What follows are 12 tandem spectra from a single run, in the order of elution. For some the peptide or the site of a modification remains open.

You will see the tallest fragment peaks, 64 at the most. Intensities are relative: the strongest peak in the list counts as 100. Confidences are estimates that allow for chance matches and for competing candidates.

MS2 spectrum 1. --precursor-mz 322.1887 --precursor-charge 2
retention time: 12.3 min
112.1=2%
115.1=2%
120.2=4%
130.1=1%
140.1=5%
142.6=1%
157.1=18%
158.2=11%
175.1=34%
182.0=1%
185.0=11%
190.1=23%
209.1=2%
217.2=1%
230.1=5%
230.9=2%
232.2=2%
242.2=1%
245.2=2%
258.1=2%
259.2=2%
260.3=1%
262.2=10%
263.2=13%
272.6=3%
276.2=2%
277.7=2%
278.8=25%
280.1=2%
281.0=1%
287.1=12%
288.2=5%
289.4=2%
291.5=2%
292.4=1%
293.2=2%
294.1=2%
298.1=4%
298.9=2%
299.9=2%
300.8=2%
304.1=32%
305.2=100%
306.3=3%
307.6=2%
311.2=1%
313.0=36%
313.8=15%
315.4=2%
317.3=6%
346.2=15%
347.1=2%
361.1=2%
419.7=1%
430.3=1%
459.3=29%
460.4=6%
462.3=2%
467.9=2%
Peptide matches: no reliable match

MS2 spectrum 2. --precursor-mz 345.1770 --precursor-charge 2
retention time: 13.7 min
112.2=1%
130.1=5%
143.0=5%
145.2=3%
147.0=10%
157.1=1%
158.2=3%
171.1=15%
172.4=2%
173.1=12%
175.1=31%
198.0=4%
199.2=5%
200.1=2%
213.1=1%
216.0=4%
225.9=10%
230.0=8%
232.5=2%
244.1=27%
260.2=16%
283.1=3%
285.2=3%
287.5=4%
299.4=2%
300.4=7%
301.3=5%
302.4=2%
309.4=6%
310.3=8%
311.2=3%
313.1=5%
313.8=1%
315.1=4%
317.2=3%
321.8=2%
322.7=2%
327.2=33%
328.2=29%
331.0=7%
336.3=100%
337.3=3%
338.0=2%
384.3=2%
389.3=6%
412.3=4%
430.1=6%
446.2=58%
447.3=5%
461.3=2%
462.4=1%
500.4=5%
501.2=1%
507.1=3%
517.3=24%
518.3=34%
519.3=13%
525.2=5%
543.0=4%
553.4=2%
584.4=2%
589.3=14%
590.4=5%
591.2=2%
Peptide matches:
* DGAGELK	highly likely
Mods: none | Explained intensity: 48%
Assigned peaks: 130.1 = y1-NH3, 145.2 = a2, 147.0 = y1, 173.1 = b2, 225.9 = b3-H2O, 244.1 = b3, 260.2 = y2, 283.1 = b4-H2O, 336.3 = prec-H2O++, 389.3 = y3, 430.1 = b5, 446.2 = y4, 447.3 = y4 isotope, 517.3 = y5, 525.2 = b6-H2O

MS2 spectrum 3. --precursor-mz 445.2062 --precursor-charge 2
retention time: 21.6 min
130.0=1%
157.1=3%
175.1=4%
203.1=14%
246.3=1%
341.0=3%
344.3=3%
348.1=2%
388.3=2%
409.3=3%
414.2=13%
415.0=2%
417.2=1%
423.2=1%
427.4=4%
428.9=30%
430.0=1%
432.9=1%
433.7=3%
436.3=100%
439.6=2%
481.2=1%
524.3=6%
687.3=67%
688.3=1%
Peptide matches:
* TTYDYAR	highly likely
Mods: none | Explained intensity: 74%
Assigned peaks: 157.1 = y1-H2O, 203.1 = b2, 344.3 = y5++, 409.3 = y3, 436.3 = prec-H2O++, 481.2 = b4, 524.3 = y4, 687.3 = y5, 688.3 = y5 isotope

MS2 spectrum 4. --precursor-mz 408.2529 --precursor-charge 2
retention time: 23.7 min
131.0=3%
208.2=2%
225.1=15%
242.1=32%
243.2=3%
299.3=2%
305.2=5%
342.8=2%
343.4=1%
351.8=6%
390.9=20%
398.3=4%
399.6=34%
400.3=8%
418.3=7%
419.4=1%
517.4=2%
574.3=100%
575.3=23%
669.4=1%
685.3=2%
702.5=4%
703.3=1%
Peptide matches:
* LQGVISAK	almost certain
Mods: none | Explained intensity: 89%
Assigned peaks: 225.1 = b2-NH3, 242.1 = b2, 299.3 = b3, 305.2 = y3, 351.8 = y7++, 398.3 = b4, 399.6 = prec-H2O++, 400.3 = y4-H2O, 418.3 = y4, 419.4 = y4 isotope, 517.4 = y5, 574.3 = y6, 575.3 = y6 isotope, 669.4 = b7, 685.3 = y7-NH3, 702.5 = y7, 703.3 = y7 isotope

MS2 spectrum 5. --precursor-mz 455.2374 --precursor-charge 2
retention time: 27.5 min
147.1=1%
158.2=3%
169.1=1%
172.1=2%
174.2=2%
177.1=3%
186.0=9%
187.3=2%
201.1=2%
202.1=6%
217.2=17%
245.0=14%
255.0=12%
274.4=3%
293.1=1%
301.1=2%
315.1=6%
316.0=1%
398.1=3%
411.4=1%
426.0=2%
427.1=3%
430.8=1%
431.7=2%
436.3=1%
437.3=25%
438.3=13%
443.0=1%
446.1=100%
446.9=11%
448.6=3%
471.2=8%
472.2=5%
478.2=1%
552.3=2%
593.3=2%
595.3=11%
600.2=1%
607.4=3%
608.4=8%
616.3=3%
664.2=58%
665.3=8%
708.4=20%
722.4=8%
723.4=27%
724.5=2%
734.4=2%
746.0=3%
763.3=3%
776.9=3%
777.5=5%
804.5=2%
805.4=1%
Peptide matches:
* NSIDYAVK	more likely than not
Assigned peaks: 147.1 = y1, 174.2 = a2, 202.1 = b2, 315.1 = b3, 446.1 = prec-H2O++, 595.3 = y5, 664.2 = b6, 665.3 = b6 isotope, 708.4 = y6, 763.3 = b7, 777.5 = y7-H2O

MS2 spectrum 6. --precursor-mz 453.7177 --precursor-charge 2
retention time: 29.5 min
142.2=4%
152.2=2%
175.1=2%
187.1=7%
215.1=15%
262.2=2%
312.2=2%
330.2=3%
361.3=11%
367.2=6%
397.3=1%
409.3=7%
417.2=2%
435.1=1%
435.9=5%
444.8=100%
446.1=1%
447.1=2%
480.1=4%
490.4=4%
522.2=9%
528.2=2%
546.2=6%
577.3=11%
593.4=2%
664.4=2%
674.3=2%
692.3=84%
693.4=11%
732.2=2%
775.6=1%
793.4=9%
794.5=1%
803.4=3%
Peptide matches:
* LTDSEWR	highly likely
Mods: none | Explained intensity: 84%
Assigned peaks: 175.1 = y1, 187.1 = a2, 215.1 = b2, 312.2 = b3-H2O, 330.2 = b3, 361.3 = y2, 417.2 = b4, 444.8 = prec-H2O++, 490.4 = y3, 528.2 = b5-H2O, 546.2 = b5, 577.3 = y4, 674.3 = y5-H2O, 692.3 = y5, 693.4 = y5 isotope, 793.4 = y6, 794.5 = y6 isotope

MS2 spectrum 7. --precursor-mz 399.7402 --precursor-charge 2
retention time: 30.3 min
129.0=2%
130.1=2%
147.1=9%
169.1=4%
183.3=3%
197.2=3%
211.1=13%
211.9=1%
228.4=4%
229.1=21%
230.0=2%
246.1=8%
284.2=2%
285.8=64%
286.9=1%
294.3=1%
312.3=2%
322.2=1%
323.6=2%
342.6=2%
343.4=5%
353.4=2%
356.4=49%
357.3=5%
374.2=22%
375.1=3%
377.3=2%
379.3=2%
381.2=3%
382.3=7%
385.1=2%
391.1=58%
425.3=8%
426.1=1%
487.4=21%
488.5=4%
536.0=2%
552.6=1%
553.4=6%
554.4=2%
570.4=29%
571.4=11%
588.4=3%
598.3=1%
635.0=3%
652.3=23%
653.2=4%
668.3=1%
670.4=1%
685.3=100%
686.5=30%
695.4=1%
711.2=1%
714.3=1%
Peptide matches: no reliable match

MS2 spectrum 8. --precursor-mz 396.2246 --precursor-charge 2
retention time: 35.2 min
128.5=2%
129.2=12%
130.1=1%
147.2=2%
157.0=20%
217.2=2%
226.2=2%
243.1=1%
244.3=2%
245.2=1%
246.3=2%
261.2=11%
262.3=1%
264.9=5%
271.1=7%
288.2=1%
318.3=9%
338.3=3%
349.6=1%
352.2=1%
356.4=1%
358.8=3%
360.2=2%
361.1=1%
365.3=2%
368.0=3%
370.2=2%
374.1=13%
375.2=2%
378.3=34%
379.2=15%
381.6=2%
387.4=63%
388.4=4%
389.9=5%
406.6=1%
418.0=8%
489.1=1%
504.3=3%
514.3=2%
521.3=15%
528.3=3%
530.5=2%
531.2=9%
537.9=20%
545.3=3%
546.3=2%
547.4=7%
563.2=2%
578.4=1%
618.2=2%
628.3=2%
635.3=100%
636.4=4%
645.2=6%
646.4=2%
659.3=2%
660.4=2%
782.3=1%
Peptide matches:
* GVNFLNK	highly likely
Mods: none | Explained intensity: 65%
Assigned peaks: 129.2 = a2 or y1-H2O, 147.2 = y1, 157.0 = b2, 261.2 = y2, 271.1 = b3, 318.3 = y5++, 374.1 = y3, 375.2 = y3 isotope, 387.4 = prec-H2O++, 418.0 = b4, 521.3 = y4, 531.2 = b5, 618.2 = y5-NH3, 635.3 = y5, 636.4 = y5 isotope, 645.2 = b6, 646.4 = b6 isotope

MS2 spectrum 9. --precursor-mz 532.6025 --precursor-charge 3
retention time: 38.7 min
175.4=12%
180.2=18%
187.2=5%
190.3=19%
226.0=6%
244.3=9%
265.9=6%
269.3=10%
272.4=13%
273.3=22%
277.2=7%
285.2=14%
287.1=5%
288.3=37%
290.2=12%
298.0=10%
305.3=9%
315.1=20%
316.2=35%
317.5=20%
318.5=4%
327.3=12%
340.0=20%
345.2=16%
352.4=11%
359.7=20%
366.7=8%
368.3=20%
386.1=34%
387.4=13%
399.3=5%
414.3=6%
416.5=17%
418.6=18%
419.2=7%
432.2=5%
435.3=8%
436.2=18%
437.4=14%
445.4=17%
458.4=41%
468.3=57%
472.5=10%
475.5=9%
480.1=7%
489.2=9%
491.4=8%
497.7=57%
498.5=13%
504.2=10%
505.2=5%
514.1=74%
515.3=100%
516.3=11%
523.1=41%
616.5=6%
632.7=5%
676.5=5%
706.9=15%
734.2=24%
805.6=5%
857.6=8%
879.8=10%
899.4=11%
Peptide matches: no confident match

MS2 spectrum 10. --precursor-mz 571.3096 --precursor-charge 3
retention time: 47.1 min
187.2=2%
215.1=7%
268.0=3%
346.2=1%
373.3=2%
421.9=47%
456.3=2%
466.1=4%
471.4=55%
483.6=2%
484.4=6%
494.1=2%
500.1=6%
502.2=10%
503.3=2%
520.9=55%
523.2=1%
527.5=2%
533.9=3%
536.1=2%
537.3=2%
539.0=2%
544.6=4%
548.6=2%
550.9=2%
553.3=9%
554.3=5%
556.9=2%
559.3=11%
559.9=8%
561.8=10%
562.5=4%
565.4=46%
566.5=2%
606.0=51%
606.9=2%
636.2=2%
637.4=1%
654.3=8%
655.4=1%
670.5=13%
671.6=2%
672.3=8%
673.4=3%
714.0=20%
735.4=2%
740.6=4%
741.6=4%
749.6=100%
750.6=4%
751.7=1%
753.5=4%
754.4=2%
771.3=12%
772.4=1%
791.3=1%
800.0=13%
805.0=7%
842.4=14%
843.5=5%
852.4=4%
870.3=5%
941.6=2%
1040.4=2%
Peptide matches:
* LTASEGIVVPYVHGGGR	almost certain
Mods: none | Explained intensity: 79%
Assigned peaks: 268.0 = b3-H2O, 421.9 = y8++, 471.4 = y9++, 502.2 = b5, 503.3 = b5 isotope, 520.9 = y10++, 559.3 = b6, 565.4 = prec-H2O+++, 606.0 = y12++, 654.3 = b7-H2O, 655.4 = b7-H2O isotope, 670.5 = y13++, 672.3 = b7, 673.4 = b7 isotope, 714.0 = y14++, 749.6 = y15++, 753.5 = b8-H2O, 754.4 = b8-H2O isotope, 771.3 = b8, 772.4 = b8 isotope, 800.0 = y16++, 842.4 = y8, 843.5 = y8 isotope, 941.6 = y9, 1040.4 = y10

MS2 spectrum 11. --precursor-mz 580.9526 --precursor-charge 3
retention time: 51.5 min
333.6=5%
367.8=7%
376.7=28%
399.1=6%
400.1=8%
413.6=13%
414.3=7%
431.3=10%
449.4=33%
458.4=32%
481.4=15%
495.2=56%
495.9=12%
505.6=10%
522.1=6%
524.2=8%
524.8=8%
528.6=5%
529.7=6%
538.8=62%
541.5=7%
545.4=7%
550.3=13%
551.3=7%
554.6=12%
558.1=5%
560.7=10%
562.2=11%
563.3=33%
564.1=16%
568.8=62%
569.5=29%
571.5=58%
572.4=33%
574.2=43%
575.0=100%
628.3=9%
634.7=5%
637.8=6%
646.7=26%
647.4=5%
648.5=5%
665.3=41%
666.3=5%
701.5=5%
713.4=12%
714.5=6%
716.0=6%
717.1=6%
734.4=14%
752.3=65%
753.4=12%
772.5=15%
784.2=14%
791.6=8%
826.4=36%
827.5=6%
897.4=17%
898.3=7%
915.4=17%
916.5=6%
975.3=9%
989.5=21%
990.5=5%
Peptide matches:
* MPLGISNIYYDMPAR	more likely than not
Assigned peaks: 376.7 = y6++, 399.1 = b4, 413.6 = b8++, 458.4 = y7++, 495.2 = b9++, 571.5 = y9++, 575.0 = prec-H2O+++, 713.4 = b7, 714.5 = b7 isotope, 752.3 = y6, 753.4 = y6 isotope, 784.2 = b14++, 826.4 = b8, 827.5 = b8 isotope, 915.4 = y7, 916.5 = y7 isotope, 989.5 = b9, 990.5 = b9 isotope

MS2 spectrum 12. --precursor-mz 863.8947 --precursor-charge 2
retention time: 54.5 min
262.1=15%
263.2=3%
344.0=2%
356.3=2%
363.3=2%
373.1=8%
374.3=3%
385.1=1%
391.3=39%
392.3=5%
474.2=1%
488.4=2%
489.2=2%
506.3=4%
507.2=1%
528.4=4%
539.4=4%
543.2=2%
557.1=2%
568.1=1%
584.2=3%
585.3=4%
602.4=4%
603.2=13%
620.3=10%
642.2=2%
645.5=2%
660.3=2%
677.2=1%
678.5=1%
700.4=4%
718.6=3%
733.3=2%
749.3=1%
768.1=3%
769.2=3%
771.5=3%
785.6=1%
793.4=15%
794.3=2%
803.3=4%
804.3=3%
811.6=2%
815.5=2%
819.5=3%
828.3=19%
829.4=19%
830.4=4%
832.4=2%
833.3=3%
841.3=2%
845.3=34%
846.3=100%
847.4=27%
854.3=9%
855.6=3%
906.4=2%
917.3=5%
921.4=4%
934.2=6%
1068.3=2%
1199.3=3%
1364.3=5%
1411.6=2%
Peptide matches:
* NAQDVMM[Oxidation]GAPSFVTDK	highly likely
Mods: oxidation on M7 | Explained intensity: 43%
Assigned peaks: 262.1 = y2, 528.4 = b5, 771.5 = y14++, 793.4 = y7, 794.3 = y7 isotope, 845.3 = b8-H2O, 846.3 = b8-NH3 or y8-H2O, 917.3 = b9-NH3, 921.4 = y9, 934.2 = b9, 1199.3 = y11

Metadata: Synthetic consortia of gut-derived bacteria were grown as single cultures, pairwise cultures and four-member communities in YCFA medium with wheat straw fiber or fructose as the carbon source. Proteomes of cell pellets and supernatants were profiled to test how community partners, versus carbon source, shape each species' protein abundance and functional overlap. Recorded for this sample: medium: YCFA medium. Digestion of the proteins employed trypsin. MS2 fragmentation method: CID. Expect fragment mass errors of up to 0.5 m/z.